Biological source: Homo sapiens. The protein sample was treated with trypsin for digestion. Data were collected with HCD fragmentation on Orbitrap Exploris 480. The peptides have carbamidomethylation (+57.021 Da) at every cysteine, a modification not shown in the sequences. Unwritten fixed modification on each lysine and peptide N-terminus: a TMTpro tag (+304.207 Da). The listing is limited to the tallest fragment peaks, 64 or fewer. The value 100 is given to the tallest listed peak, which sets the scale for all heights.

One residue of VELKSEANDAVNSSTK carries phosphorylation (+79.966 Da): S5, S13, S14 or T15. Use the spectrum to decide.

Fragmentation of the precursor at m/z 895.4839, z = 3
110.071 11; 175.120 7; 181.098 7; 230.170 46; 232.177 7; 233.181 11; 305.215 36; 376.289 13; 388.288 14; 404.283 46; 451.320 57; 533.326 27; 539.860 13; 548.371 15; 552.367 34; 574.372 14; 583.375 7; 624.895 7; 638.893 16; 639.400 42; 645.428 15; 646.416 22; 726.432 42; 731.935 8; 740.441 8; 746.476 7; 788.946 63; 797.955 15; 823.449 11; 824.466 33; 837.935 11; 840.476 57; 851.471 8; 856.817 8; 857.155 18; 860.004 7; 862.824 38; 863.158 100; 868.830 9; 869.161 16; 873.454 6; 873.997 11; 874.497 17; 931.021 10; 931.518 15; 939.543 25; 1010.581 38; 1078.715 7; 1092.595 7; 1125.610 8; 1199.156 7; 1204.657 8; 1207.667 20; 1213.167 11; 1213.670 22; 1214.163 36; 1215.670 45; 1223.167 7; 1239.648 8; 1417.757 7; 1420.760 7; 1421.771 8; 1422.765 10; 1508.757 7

Site = S5; peptide = VELKS(+79.97)EANDAVNSSTK. S5 accounts for y4 at 726.432, y5 at 840.476 and y7 at 1010.581, which S13 cannot do. y3 at 639.400, y4 at 726.432 and y5 at 840.476 will fit S5 but will not fit S14. ion(s): y3 at 639.400, y4 at 726.432 and y5 at 840.476 | fits: S5 | does not fit: T15.

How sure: very high, 99%
Identified fragments:
m/z 451.320: y1
m/z 552.367: y2
m/z 639.400: y3
m/z 726.432: y4
m/z 840.476: y5
m/z 939.543: y6
m/z 1010.581: y7
m/z 1125.610: y8
m/z 1239.648: y9
m/z 404.283: b1
m/z 533.326: b2
m/z 646.416: b3
m/z 1078.715: b4
m/z 539.860: b4^2
m/z 837.935: b9^2
m/z 873.454: b10^2
m/z 823.449: y5-NH3
m/z 1508.757: y12-H3PO4
m/z 574.372: b5-H3PO4^2
m/z 638.893: b6-H3PO4^2
m/z 788.946: b9-H3PO4^2
m/z 824.466: b10-H3PO4^2
m/z 873.997: b11-H3PO4^2
m/z 931.021: b12-H3PO4^2
m/z 376.289: a1
m/z 862.824: precursor-H3PO4^3
m/z 305.215: cleaved tag
m/z 863.158: precursor-H3PO4^3 iso1
m/z 874.497: b11-H3PO4^2 iso1
m/z 931.518: b12-H3PO4^2 iso1